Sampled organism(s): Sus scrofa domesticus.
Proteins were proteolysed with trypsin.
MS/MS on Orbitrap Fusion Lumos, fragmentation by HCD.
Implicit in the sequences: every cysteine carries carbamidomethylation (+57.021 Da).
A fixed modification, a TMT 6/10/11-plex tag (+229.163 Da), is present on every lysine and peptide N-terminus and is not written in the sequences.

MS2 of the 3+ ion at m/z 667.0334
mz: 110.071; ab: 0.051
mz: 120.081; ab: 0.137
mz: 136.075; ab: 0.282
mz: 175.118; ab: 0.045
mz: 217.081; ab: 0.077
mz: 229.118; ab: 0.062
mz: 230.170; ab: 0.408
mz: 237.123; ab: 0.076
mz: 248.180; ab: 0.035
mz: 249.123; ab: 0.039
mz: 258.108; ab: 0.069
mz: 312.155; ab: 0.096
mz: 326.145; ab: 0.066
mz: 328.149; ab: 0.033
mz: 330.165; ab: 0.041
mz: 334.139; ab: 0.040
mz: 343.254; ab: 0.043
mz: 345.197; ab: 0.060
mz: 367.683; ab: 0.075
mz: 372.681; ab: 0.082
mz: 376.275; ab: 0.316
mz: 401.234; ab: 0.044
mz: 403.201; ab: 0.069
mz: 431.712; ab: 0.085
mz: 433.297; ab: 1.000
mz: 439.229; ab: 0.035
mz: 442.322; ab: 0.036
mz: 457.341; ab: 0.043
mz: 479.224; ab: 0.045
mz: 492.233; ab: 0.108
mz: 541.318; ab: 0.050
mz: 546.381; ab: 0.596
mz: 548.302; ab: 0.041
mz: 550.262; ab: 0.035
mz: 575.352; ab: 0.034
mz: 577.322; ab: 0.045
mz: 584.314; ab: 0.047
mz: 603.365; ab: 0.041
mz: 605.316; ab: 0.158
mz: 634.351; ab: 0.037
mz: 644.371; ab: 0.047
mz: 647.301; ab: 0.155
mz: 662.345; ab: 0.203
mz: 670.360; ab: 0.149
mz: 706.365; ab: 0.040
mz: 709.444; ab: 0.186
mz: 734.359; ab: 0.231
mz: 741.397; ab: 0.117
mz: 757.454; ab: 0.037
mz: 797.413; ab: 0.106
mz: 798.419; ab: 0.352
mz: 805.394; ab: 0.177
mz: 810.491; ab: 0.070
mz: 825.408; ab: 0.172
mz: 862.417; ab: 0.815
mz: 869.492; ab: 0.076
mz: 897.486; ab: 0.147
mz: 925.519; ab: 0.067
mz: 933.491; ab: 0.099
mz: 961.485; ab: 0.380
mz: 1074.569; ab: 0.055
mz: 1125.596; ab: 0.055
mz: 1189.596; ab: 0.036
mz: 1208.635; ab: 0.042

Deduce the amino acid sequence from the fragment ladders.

Converting the precursor at m/z 667.0334 (3+) to neutral mass gives 1998.078 Da.

y ions read from the C-terminal end; the starting point is water plus a proton (19.018):
y1 376.275: +357.257 = K(+229.16)
y2 433.297: +57.022 = G
y3 546.381: +113.084 = L/I
y4 709.444: +163.063 = Y
y5 810.491: +101.047 = T
y6 925.519: +115.028 = D
Difference between MH+ and the last y ion: 1073.57 = residues left unassigned

b series | from N-terminus | start H+ (1.007):
b1 345.197: +344.190 = D with the terminal +229.16
b2 492.233: +147.036 = M(+15.99)
b3 605.316: +113.083 = L/I
b4 734.359: +129.043 = E
b5 805.394: +71.035 = A
b6 862.417: +57.023 = G
b7 961.485: +99.068 = V
b8 1074.569: +113.084 = L/I
b9 1189.596: +115.027 = D

The peptide that matches is DM(ox)LEAGVLDTYLGK, with a calculated mass of 1998.075 Da. Telling L from I takes more than these masses.

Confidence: 99%
Peak annotations: {"imm Y": 136.075, "internal DT": 217.081, "internal LD": 229.118, "tag ion": 230.170, "internal EAG": 258.108, "internal LDT-H2O": 312.155, "internal LDT": 330.165, "b1": 345.197, "y1": 376.275, "y2": 433.297, "b2": 492.233, "b3-CH4SO": 541.318, "y3": 546.381, "a3": 577.322, "b3": 605.316, "b4-CH4SO": 670.360, "a4": 706.365, "y4": 709.444, "b4": 734.359, "b5-CH4SO": 741.397, "b6-CH4SO": 798.419, "b5": 805.394, "y5": 810.491, "b6": 862.417, "b7-CH4SO": 897.486, "y6": 925.519, "a7": 933.491, "b7": 961.485, "b8": 1074.569, "b9-CH4SO": 1125.596, "b9": 1189.596}